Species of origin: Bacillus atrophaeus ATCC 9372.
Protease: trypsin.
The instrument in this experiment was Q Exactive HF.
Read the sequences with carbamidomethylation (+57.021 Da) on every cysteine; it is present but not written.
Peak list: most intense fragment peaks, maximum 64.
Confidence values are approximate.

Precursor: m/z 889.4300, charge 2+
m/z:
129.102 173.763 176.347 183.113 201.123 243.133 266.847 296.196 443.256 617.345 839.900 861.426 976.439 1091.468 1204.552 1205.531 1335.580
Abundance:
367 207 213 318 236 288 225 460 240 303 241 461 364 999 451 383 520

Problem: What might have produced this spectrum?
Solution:
1. VTLEMLDDEDWKQR	0.90

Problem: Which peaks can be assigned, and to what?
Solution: 1091.468 [y8], 1335.580 [y10], 861.426 [y6], 296.196 [b3-H2O], 1204.552 [y9], 976.439 [y7], 183.113 [b2-H2O], 617.345 [y4], 243.133 [int LE], 839.900 [y13²⁺], 443.256 [b4], 201.123 [b2]

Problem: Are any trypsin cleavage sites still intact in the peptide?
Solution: Cleavage was missed after K12, for a total of 1.